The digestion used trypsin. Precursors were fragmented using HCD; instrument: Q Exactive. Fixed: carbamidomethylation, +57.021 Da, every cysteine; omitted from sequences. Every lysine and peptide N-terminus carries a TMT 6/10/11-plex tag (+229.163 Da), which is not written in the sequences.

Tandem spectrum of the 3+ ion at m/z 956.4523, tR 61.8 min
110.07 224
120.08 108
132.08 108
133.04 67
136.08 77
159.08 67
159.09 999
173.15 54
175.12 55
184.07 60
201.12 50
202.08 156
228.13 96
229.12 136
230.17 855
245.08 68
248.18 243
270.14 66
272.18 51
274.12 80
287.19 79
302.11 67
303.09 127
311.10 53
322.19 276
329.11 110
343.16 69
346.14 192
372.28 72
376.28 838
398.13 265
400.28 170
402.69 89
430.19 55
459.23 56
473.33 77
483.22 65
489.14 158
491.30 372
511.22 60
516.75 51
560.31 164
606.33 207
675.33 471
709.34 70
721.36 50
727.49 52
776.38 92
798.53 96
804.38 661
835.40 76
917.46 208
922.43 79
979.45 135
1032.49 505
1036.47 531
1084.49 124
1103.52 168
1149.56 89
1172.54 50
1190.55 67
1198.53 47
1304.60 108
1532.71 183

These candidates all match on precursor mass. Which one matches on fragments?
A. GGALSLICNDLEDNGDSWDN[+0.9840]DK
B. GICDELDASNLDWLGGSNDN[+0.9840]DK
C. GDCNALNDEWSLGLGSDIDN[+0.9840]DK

Best fit: B
b and y ions that find a matching peak: 5 for A, 20 for B and 5 for C.

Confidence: 0.99
Peak assignments: 159.09 imm W, 230.17 intact tag, 376.28 y1, 804.38 b5, 1036.47 y8, 1032.49 b7, 675.33 b4, 491.30 y2, 917.46 b6, 606.33 y3, 1532.71 b12, 400.28 b2, 1103.52 b8, 560.31 b3, 202.08 internal SN, 229.12 internal LD, 979.45 y7, 1304.60 b10, 228.13 internal NL, 776.38 a5, 1149.56 y9, 274.12 internal DW-CO, 287.19 b1, 922.43 y6, 835.40 y5, 372.28 a2, 343.16 internal NLD, 245.08 internal DE, 159.08 internal AS, 133.04 imm C(cam), 302.11 internal DW, 1190.55 b9, 184.07 internal SN-H2O, 430.19 internal SNLD, 201.12 internal LD-CO, 721.36 y4, 1172.54 b9-H2O